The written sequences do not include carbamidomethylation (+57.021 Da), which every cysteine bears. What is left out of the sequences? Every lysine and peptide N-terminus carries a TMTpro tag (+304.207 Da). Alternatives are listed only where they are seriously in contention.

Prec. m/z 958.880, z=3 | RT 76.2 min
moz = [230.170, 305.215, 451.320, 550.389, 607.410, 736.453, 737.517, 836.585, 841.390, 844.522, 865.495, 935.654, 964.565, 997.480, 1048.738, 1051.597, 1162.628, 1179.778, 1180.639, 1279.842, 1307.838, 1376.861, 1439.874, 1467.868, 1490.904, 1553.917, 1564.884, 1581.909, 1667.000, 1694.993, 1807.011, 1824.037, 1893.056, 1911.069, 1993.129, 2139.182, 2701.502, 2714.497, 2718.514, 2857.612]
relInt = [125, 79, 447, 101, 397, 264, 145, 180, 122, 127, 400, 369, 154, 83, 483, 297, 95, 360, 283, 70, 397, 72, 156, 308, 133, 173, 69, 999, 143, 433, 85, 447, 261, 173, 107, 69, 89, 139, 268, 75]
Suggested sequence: KVVLMQCNIESVEEGVK
Confidence in the match: secure
Modifications: only the fixed ones
Stretches of unproven order: none
Fragment assignments: y1 (451.320) | y2 (550.389) | y3 (607.410) | y4 (736.453) | y5 (865.495) | y6 (964.565) | y7 (1051.597) | y8 (1180.639) | b1 (737.517) | b2 (836.585) | b3 (935.654) | b4 (1048.738) | b5 (1179.778) | b6 (1307.838) | b7 (1467.868) | b8 (1581.909) | b9 (1694.993) | b10 (1824.037) | b11 (1911.069) | b13 (2139.182) | y8-H2O (1162.628) | b8-NH3 (1564.884) | b10-NH3 (1807.011) | b11-H2O (1893.056) | b12-NH3 (1993.129) | a6 (1279.842) | a7 (1439.874) | a8 (1553.917) | a9 (1667.000) | intact tag (305.215)

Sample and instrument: organism=Rattus norvegicus. Sample details: material: hippocampus; time: young adult (8 weeks old at start); tmt mix: ethanol gavage and water gavage rats; fraction: 10. The proteins had been digested by trypsin. What were the spectra measured on? Q Exactive HF.